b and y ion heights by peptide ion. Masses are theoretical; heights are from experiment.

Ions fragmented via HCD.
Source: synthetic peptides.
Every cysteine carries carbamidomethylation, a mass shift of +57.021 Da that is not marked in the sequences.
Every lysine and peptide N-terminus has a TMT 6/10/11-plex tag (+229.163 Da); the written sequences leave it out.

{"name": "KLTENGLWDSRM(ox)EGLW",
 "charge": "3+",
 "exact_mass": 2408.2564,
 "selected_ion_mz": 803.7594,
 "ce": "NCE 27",
 "Mz": [205.10,294.22,318.18,350.76,401.28,465.80,522.83,551.34,587.43,607.88,700.92,758.43,801.95,880.00,894.41,930.60,1009.44,1018.04,1044.65,1046.55,1103.09,1195.52,1214.75,1308.60],
 "intensity": [14.0,4.0,4.0,2.0,6.0,14.0,11.0,16.0,1.0,40.0,11.0,100.0,4.0,3.0,27.0,1.0,6.0,2.0,1.0,4.0,13.0,7.0,2.0,1.0],
 "annotation": ["y1+","b1++","y2+","b2++","b3++","b4++","b5++","b6++","b1+","b7++","b8++","b9++","b10++","b11++","y7+","b4+","y8+","b13++","b5+","b14++","b15++","y9+","b7+","y10+"]}

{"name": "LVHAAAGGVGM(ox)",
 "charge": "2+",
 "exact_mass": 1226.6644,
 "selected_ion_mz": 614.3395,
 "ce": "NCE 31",
 "Mz": [166.05,223.07,322.14,343.25,361.23,379.16,396.75,425.26,436.19,442.32,453.77,503.31,507.22,531.82,578.26,579.38,649.30,650.42,721.46,792.49,849.51,906.54,1005.60,1062.63],
 "intensity": [14.0,32.0,6.0,3.0,21.0,3.0,15.0,15.0,7.0,8.0,100.0,20.0,4.0,20.0,2.0,12.0,1.0,12.0,14.0,12.0,6.0,13.0,9.0,4.0],
 "annotation": ["y1+","y2+","y3+","b1+","b5++","y4+","b6++","b7++","y5+","b2+","b8++","b9++","y6+","b10++","y7+","b3+","y8+","b4+","b5+","b6+","b7+","b8+","b9+","b10+"]}

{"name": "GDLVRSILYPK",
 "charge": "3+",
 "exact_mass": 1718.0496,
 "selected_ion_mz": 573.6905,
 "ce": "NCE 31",
 "Mz": [237.17,287.19,318.70,376.28,385.74,402.22,429.26,473.33,485.80,515.30,542.34,553.35,602.88,614.37,623.87,636.39,659.43,672.40,716.94,749.48,862.56,949.59,970.59,1083.67,1246.74],
 "intensity": [21.2,1.5,7.6,16.7,40.9,50.0,15.1,100.0,10.6,9.1,22.7,4.5,4.5,10.6,31.8,33.3,80.3,3.0,3.0,15.1,7.6,15.1,1.5,3.0,7.6],
 "annotation": ["y2++","b1+","y3++","y1+","b5++","b2+","b6++","y2+","b7++","b3+","b8++","y7++","y8++","b4+","b9++","y3+","y9++","b10++","y10++","y4+","y5+","y6+","b7+","b8+","b9+"]}

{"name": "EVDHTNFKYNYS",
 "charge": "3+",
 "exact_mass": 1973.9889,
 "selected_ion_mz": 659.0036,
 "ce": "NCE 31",
 "Mz": [269.11,355.69,359.21,383.16,406.21,458.28,463.23,536.77,546.22,573.31,633.32,710.37,715.40,796.93,811.41,853.95,903.48,925.46,1050.55,1072.53,1164.59,1265.64],
 "intensity": [7.7,52.7,5.5,1.1,38.5,5.5,40.7,19.8,2.2,100.0,2.2,30.8,26.4,8.8,4.4,12.1,19.8,3.3,19.8,2.2,22.0,8.8],
 "annotation": ["y2+","b4++","b1+","y3+","b5++","b2+","b6++","b7++","y4+","b3+","y8++","b4+","b8++","b9++","b5+","b10++","y5+","b6+","y6+","b7+","y7+","y8+"]}